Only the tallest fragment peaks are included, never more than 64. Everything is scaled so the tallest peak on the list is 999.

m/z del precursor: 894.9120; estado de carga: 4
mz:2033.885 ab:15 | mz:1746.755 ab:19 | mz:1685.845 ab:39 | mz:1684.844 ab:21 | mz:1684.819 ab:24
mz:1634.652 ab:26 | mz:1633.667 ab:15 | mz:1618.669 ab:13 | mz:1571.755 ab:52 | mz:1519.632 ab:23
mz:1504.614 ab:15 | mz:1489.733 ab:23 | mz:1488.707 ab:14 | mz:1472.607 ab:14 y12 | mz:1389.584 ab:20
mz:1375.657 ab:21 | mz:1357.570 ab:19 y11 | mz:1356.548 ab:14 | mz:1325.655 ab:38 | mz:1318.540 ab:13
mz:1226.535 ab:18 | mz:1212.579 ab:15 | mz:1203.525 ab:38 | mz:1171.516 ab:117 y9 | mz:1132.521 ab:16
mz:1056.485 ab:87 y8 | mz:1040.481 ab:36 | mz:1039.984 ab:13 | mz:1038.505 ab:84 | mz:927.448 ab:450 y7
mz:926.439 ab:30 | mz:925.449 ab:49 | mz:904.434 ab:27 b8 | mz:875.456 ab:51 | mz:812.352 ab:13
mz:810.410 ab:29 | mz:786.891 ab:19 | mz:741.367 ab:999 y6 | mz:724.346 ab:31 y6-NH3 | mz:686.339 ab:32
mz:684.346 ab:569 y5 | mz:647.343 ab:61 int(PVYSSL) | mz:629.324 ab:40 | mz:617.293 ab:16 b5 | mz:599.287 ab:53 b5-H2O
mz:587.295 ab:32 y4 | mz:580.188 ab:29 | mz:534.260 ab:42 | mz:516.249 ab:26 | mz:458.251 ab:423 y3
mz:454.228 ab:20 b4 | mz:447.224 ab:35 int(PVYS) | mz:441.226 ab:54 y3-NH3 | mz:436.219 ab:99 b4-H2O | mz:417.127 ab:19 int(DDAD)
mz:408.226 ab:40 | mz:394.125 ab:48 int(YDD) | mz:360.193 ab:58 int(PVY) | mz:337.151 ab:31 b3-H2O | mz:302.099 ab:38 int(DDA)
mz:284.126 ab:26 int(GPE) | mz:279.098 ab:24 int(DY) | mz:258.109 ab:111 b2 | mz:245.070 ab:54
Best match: EQPVYSSLLDYPHVEAIYDDADEWGPEPWR
Confidence: 90%
PTMs: none
Elemental formula: C164H226N38O53
Matched intensity: 76%
Cleavages seen: 13 of 29
Protein match: Flavoprotein domain-containing protein (SMACR_07817, A0A8S8ZSH6)
Residues: 83-112

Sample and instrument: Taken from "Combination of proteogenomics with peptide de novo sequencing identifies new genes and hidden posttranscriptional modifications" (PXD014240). Source species: Sordaria macrospora. Sample conditions: strain: R19027 (wild type); genotype: wild type; genome: PRJNA391581; material: mycelium; time: 7 days; medium: BMM liquid medium; method: trypsin digestion, pH 8. Cleavage enzyme: trypsin.